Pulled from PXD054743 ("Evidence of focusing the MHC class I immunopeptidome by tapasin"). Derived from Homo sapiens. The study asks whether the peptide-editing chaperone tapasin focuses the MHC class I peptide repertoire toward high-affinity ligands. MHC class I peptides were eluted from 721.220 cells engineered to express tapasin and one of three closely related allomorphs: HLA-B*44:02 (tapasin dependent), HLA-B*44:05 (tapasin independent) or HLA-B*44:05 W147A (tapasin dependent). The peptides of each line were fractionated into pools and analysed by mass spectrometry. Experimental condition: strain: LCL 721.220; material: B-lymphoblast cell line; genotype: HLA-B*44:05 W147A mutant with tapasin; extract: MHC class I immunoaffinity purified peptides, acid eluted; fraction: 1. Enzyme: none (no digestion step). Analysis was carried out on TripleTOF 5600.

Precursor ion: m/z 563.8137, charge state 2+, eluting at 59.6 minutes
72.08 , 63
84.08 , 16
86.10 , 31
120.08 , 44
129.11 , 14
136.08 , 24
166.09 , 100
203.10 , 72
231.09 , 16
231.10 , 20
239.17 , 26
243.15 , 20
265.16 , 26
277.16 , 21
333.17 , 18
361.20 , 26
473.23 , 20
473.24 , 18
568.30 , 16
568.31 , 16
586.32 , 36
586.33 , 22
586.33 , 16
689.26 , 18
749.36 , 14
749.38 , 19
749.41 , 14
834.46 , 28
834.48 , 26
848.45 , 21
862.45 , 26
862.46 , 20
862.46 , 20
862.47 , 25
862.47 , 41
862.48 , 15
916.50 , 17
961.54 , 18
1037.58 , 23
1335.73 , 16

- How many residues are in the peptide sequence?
  Residue count: 9.

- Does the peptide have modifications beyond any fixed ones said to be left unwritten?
  No, none to report.

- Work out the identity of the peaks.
  immonium L/I 86.10 | immonium F 120.08 | immonium Y 136.08 | y1 166.09 | a2 203.10 | b2 231.09 | NK internal 243.15 | y2 265.16 | LY internal 277.16 | b4 473.24 | b5-H2O 568.31 | b5 586.32 | b6 749.38 | b7 862.47 | b8 961.54

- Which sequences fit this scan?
  TENKLYLVF - 98%